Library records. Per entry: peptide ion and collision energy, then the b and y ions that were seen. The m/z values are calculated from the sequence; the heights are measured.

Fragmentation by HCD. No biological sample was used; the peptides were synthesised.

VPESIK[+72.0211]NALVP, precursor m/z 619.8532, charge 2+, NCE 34
x=1123.636, height=3, annotation=b10
x=1024.567, height=27, annotation=b9
x=911.483, height=69, annotation=b8
x=840.446, height=34, annotation=b7
x=726.403, height=15, annotation=b6
x=526.287, height=11, annotation=b5
x=457.271, height=1, annotation=y8++
x=456.245, height=45, annotation=b8++
x=420.727, height=23, annotation=b7++
x=413.203, height=3, annotation=b4
x=363.705, height=9, annotation=b6++
x=326.171, height=3, annotation=b3
x=215.139, height=21, annotation=y2
x=197.128, height=11, annotation=b2
x=116.071, height=100, annotation=y1

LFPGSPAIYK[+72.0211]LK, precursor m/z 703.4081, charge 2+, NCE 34
x=1145.656, height=62, annotation=y10
x=1048.604, height=56, annotation=y9
x=991.582, height=27, annotation=y8
x=904.550, height=100, annotation=y7
x=807.497, height=21, annotation=y6
x=736.460, height=41, annotation=y5
x=623.376, height=50, annotation=y4
x=573.332, height=50, annotation=y10++
x=496.295, height=10, annotation=y8++
x=460.313, height=20, annotation=y3
x=452.779, height=39, annotation=y7++
x=261.160, height=17, annotation=b2
x=260.197, height=14, annotation=y2
x=147.113, height=19, annotation=y1

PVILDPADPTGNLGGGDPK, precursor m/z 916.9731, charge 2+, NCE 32
x=1636.818, height=1, annotation=y17
x=1589.781, height=1, annotation=b17
x=1523.734, height=1, annotation=y16
x=1410.650, height=3, annotation=y15
x=1303.689, height=1, annotation=b13
x=1295.623, height=17, annotation=y14
x=1198.570, height=3, annotation=y13
x=1190.605, height=1, annotation=b12
x=1127.533, height=4, annotation=y12
x=1076.562, height=1, annotation=b11
x=1019.541, height=1, annotation=b10
x=1012.506, height=19, annotation=y11
x=918.493, height=69, annotation=b9
x=915.453, height=1, annotation=y10
x=868.447, height=1, annotation=y18++
x=821.440, height=4, annotation=b8
x=814.405, height=1, annotation=y9
x=757.384, height=1, annotation=y8
x=706.413, height=2, annotation=b7
x=648.315, height=1, annotation=y14++
x=643.341, height=1, annotation=y7
x=635.376, height=1, annotation=b6
x=564.270, height=1, annotation=y12++
x=538.324, height=28, annotation=b5
x=530.257, height=6, annotation=y6
x=506.757, height=1, annotation=y11++
x=473.235, height=3, annotation=y5
x=458.230, height=1, annotation=y10++
x=423.297, height=12, annotation=b4
x=416.214, height=1, annotation=y4
x=359.193, height=1, annotation=y3
x=310.213, height=59, annotation=b3
x=244.166, height=33, annotation=y2
x=197.128, height=100, annotation=b2
x=147.113, height=7, annotation=y1